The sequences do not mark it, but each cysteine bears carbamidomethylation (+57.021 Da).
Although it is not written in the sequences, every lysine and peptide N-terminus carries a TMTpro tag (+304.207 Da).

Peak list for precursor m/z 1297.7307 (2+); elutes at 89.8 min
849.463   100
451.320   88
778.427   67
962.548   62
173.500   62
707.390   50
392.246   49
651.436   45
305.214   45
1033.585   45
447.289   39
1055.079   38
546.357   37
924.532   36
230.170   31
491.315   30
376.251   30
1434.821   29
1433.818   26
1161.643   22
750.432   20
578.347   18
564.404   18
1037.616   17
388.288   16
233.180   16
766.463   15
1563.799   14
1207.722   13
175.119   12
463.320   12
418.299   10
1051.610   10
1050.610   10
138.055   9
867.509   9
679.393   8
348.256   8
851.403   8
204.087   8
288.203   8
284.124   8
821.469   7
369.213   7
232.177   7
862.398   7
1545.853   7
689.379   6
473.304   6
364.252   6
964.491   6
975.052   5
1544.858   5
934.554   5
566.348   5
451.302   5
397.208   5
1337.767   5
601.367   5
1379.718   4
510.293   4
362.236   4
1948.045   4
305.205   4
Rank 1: SVSEAALAQPEGLLGTDSLK
Match confidence: confident, 99%
Molecular formula: C101[13C]14H194N24[15N]4O38
Calculated monoisotopic mass: 2593.4460 Da
Precursor error: +0.3 ppm
Matched intensity: 67%
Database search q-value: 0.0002
Protein match: Hormone-sensitive lipase (Lipe, P15304)
Position in protein: 863-882
Taxon: Rattus norvegicus
Neutral mass: 2593.447 Da
Stretches of unproven order: P10-E11, G12-L13
What each peak is:
284.124,internal PEG
305.214,cleaved tag
364.252,a1
392.246,b1
397.208,internal PEGL
451.320,y1
463.320,a2
473.304,b2-H2O
491.315,b2
510.293,internal PEGLL
564.404,y2
578.347,b3
651.436,y3
679.393,a4
689.379,b4-H2O
707.390,b4
750.432,a5
766.463,y4
778.427,b5
821.469,a6
849.463,b6
867.509,y5
924.532,y6
934.554,a7
962.548,b7
1033.585,b8
1037.616,y7
1161.643,b9
1207.722,y9
1433.818,y11
1434.821,y11+i
1544.858,y12-NH3
1545.853,y12-NH3+i

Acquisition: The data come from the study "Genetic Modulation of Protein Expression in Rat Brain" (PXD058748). Species of origin: Rattus norvegicus. Experimental condition: material: whole brain. Cleavage enzyme: trypsin. Acquisition: HCD on Orbitrap Fusion.